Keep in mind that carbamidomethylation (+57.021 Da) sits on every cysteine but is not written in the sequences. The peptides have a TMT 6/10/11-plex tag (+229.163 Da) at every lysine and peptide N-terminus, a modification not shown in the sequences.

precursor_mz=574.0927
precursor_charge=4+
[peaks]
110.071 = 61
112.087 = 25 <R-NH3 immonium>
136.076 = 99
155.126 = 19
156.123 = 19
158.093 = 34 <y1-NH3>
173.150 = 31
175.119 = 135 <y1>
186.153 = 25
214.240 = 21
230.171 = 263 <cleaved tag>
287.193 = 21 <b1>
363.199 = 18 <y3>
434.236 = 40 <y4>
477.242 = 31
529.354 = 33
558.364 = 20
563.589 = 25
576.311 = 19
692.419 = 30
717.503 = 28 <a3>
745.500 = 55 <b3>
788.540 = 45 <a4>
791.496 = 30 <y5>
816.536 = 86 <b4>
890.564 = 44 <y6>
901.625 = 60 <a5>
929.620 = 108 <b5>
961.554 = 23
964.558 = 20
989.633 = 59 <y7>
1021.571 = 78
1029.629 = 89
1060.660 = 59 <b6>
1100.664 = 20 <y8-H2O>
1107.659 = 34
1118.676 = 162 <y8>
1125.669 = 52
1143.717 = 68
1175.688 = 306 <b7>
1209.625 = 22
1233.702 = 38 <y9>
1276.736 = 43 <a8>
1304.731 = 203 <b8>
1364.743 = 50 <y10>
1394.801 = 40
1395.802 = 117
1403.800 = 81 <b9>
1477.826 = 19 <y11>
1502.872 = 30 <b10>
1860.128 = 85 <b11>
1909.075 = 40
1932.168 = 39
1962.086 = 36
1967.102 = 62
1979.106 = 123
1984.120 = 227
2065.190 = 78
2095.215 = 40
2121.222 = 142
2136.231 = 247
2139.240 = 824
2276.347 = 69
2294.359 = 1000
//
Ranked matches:
* GTKALMDEVVKATSR - 0.99
PTMs: only the fixed ones
Explained intensity: 36%
Backbone bonds with an ion: 12 of 14
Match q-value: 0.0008
From protein: Phosphoglycerate kinase 1 (PGK1, P00558)
Residues whose order the peaks leave open: T2-K3, T13-S14

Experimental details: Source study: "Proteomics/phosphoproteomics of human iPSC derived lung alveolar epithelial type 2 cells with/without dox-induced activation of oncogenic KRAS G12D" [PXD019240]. Organism(s): Homo sapiens. Experimental condition: strain: iPSC line with NKX2-1 GFP and SFTPC tdTomato reporters; material: iPSC-derived alveolar epithelial type 2 cells; genotype: doxycycline-inducible KRAS G12D in AAVS1; extract: whole proteome; tmt mix: doxycycline vs vehicle. Digestion protease: trypsin. Mass spectrometer used: Q Exactive HF-X. Peaks come from MaxQuant's processed lists, in which most multiply charged fragments are given as 1+.